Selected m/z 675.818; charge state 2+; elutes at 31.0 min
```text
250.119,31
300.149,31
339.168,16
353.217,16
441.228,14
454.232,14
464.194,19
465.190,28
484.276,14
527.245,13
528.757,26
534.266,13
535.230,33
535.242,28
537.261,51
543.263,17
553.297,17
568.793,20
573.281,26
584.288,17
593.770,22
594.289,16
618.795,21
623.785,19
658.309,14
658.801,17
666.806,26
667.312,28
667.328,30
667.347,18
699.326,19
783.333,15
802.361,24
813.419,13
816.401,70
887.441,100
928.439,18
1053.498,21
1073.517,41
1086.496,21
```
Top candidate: NYWAGSVHSAMK
How sure: probable
Mods: none
Matched intensity: 45%
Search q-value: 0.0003
Measured neutral mass: 1349.621 Da
Order not shown by the fragments: G5-V7, H8-K12
Assigned peaks: 250.119 [a_2+]; 464.194 [b_3+]; 535.230 [b_4+]; 537.261 [y_10++]; 573.281 [y_5+]; 618.795 [y_11++]; 666.806 [parent-H2O++]; 667.312 [parent-H2O++ isotope]; 816.401 [y_8+]; 887.441 [y_9+]; 1073.517 [y_10+]

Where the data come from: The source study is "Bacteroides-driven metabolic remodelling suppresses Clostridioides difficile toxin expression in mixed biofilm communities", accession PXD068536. Sampled organism(s): Phocaeicola dorei CL02T00C15. Sample details: strain: CL02T00C15; medium: SAB+ broth. The peptides come from proteins digested with trypsin. Mass spectrometer: timsTOF Pro.